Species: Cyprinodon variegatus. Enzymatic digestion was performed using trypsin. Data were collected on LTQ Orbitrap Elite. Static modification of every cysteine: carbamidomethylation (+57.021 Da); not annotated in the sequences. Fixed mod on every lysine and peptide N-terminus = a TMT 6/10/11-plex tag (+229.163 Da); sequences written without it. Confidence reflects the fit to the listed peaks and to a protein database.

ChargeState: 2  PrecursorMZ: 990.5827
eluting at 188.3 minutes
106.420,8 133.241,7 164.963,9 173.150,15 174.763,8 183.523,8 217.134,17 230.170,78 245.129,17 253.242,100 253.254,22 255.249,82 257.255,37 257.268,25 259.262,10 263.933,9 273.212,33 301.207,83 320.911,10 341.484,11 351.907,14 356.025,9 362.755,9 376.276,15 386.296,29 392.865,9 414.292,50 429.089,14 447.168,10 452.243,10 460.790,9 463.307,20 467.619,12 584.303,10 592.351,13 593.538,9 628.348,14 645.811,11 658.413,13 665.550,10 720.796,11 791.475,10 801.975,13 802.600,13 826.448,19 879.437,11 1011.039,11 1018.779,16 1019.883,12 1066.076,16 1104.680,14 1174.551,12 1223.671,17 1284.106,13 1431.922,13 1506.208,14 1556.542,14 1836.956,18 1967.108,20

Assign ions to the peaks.
m/z 376.28: y(1)+
m/z 463.31: y(2)+
m/z 592.35: y(3)+
m/z 826.45: y(5)+
m/z 301.21: b(1)+
m/z 414.29: b(2)+
m/z 658.41: b(4)+
m/z 273.21: a(1)+
m/z 386.30: a(2)+
m/z 628.35: PFVGNL internal
m/z 230.17: intact tag

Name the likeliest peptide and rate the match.
ALPFVGNLLSFESK
Posterior probability: 0.99
Next best: nothing close

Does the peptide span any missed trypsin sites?
No missed sites.